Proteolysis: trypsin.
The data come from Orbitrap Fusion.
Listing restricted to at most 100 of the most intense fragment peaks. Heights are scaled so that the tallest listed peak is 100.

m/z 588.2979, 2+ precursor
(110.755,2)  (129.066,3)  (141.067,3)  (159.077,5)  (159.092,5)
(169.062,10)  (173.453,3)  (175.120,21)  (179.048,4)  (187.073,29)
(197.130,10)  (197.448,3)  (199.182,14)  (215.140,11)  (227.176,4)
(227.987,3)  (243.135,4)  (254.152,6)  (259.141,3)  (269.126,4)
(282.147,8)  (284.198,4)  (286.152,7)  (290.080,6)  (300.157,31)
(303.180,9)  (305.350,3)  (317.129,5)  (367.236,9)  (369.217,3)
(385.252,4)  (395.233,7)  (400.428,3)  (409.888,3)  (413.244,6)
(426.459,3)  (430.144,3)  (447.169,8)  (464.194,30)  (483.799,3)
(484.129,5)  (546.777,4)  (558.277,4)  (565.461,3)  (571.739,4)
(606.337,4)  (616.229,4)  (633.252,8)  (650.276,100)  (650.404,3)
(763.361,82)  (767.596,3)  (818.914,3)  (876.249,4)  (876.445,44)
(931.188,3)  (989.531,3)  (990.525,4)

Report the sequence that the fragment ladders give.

Precursor m/z = 588.2979, charge = 2+, neutral mass = 1174.581 Da.

Series: y; read from: C-terminus; start: water plus a proton (19.018):
y1 175.120: +156.102 = R
y2 303.180: +128.060 = Q
y3 464.194: +161.014 = C(+58.01)
y4 650.276: +186.082 = W
y5 763.361: +113.085 = L/I
y6 876.445: +113.084 = L/I
y7 989.531: +113.086 = L/I
Beyond the last y ion, up to the whole peptide (MH+): 186.06 = possibly A + D, or E + G (order not shown)

From a start of one proton (1.007), the b ions read from the N-terminal end:
b ion 187.073: +186.066 = possibly W, or A + D, or E + G (order not shown)
b ion 300.157: +113.084 = L/I
b ion 413.244: +113.087 = L/I

Sequence with mass gaps: <gap 186.066>LLLWC[+58.0055]QR. L is written for L/I.

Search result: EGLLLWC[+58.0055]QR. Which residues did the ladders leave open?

- EG: calculated 186.064, observed 186.066
Whole peptide: calculated 1174.580 Da, measured 1174.581.

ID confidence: very strong, 99%
Peak identities:
y1+: 175.120
y2+: 303.180
y3+: 464.194
y4+: 650.276
y5+: 763.361
y6+: 876.445
y7+: 989.531
b2+: 187.073
b3+: 300.157
b4+: 413.244
y2-NH3+: 286.152
y3-NH3+: 447.169
y4-NH3+: 633.252
y4-NH3++: 317.129
b2-H2O+: 169.062
b3-H2O+: 282.147
b4-H2O+: 395.233
a2+: 159.077
LL-CO internal: 199.182
LL internal: 227.176
GLL internal: 284.198
C[+58.0055]Q internal: 290.080
W immonium: 159.092